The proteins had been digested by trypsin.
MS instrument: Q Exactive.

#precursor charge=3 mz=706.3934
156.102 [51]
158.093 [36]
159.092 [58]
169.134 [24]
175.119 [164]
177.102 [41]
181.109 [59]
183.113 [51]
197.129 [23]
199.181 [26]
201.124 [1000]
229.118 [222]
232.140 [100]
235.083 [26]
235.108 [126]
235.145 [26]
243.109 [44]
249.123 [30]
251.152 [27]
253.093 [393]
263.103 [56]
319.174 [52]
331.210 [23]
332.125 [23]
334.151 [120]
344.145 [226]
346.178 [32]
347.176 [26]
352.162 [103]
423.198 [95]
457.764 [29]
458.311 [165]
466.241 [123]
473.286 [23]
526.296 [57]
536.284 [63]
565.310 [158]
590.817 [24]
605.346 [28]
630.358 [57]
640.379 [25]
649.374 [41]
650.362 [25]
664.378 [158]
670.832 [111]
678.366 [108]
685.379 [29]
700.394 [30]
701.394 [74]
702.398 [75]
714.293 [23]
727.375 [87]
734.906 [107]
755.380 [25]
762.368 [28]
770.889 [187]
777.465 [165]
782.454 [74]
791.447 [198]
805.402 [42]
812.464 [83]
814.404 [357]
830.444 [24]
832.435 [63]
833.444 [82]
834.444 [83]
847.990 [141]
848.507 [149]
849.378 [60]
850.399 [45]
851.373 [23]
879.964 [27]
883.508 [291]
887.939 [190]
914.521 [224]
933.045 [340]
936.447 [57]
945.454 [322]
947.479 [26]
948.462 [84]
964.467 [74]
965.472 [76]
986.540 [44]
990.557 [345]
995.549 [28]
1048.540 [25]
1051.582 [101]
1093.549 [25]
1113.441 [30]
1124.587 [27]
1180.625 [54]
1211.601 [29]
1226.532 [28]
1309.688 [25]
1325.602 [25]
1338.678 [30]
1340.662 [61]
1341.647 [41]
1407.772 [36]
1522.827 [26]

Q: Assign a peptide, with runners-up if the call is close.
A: HDVAILLGSGWRPAADVLAR
Confidence: confident, 99%
Other contenders: none

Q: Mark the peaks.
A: 158.09 y1-NH3, 159.09 imm W, 175.12 y1, 235.08 b2-H2O, 253.09 b2, 334.15 b3-H2O, 352.16 b3, 423.20 b4, 458.31 y4, 536.28 b5, 649.37 b6, 678.37 y13(2+), 700.39 precursor-H2O(3+), 734.91 y14(2+), 791.45 y15(2+), 812.46 y8, 847.99 y16(2+), 879.96 b17(2+), 883.51 y17(2+), 933.05 y18(2+), 990.56 y19(2+)
Apparently also in the isolation window: DIDFSSLC[Carbamidomethyl]EHHLVVFSGR [z=3] - 229.12 b2, 232.14 y2, 319.17 y3, 344.15 b3, 466.24 y4, 565.31 y5, 664.38 y6, 777.47 y7, 914.52 y8, 1051.58 y9, 1180.63 y10, 1340.66 y11